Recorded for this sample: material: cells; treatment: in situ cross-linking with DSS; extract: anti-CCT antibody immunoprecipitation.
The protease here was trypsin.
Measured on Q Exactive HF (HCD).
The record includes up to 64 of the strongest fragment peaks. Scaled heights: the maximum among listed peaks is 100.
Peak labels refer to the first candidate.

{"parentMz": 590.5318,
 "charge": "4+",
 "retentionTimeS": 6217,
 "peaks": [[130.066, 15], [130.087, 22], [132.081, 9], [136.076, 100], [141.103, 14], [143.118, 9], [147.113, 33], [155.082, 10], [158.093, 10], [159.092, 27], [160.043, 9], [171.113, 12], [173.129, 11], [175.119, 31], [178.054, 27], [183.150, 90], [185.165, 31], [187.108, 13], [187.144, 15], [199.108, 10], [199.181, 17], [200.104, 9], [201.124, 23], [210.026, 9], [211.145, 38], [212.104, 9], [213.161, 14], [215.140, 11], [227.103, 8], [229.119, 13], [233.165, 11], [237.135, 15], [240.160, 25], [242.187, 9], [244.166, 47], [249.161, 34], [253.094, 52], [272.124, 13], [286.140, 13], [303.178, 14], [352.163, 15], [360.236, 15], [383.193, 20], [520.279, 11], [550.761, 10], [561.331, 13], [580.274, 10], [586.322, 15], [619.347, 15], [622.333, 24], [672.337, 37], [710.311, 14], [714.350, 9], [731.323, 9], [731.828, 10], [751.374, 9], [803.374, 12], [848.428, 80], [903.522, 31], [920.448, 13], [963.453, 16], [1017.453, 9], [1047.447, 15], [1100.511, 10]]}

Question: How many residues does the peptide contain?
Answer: Residue count: 19.

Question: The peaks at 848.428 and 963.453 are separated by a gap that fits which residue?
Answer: For a gap of 115.025, the match is aspartate (D), with residue mass 115.027.

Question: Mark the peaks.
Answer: 147.11 y1 | 360.24 y3 | 159.09 y4³⁺ | 622.33 y5 | 751.37 y6 | 848.43 y7 | 963.45 y8 | 1100.51 y9 | 550.76 y9²⁺ | 714.35 y12²⁺ | 242.19 b2 | 672.34 b5 | 803.37 b6 | 1047.45 b8 | 130.09 y1-NH3 | 187.11 y2-NH3 | 352.16 int. VHD

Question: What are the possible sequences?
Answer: KLWEDMEDLVHDPEFDRGK
Estimated confidence: 99%